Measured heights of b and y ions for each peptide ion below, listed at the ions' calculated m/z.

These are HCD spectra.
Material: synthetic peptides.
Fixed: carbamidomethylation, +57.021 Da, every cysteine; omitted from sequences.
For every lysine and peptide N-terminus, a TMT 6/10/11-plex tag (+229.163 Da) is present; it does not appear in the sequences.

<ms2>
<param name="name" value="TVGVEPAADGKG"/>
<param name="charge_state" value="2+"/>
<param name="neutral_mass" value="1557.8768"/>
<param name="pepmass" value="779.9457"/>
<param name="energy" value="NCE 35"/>
<mz>331.218 422.740 430.286 433.297 487.308 490.319 586.376 605.346 676.383 715.419 747.420 812.472 844.473 883.509 954.546 973.515 1069.573 1072.584 1126.594 1129.605 1228.673</mz>
<rel>562 21 323 62 364 999 323 104 94 489 42 21 458 42 31 94 94 52 10 83 31</rel>
<annotation>"b1" "y7^2+" "b2" "y2" "b3" "y3" "b4" "y4" "y5" "b5" "y6" "b6" "y7" "b7" "b8" "y8" "b9" "y9" "b10" "y10" "y11"</annotation>
</ms2>

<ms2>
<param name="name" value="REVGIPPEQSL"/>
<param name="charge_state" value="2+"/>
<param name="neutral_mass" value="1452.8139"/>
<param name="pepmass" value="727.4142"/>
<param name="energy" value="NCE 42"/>
<mz>132.102 219.134 347.193 386.271 392.748 441.274 476.235 489.800 515.314 554.322 573.288 614.382 618.351 661.867 670.341 671.404 784.488 881.541 1107.636</mz>
<rel>300 260 90 300 310 979 20 160 180 260 170 100 90 20 599 999 749 40 150</rel>
<annotation>"y1" "y2" "y3" "b1" "b5^2+" "b6^2+" "y4" "b7^2+" "b2" "b8^2+" "y5" "b3" "b9^2+" "b10^2+" "y6" "b4" "b5" "b6" "b8"</annotation>
</ms2>

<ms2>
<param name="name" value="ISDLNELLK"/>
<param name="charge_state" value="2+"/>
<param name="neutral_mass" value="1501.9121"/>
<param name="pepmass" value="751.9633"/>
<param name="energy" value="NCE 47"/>
<mz>343.254 376.276 430.286 489.360 545.313 602.444 658.397 731.486 772.440 845.529 901.483 958.613 1014.567 1160.672</mz>
<rel>480 609 200 260 999 110 160 40 240 30 230 30 50 20</rel>
<annotation>"b1" "y1" "b2" "y2" "b3" "y3" "b4" "y4" "b5" "y5" "b6" "y6" "b7" "y8"</annotation>
</ms2>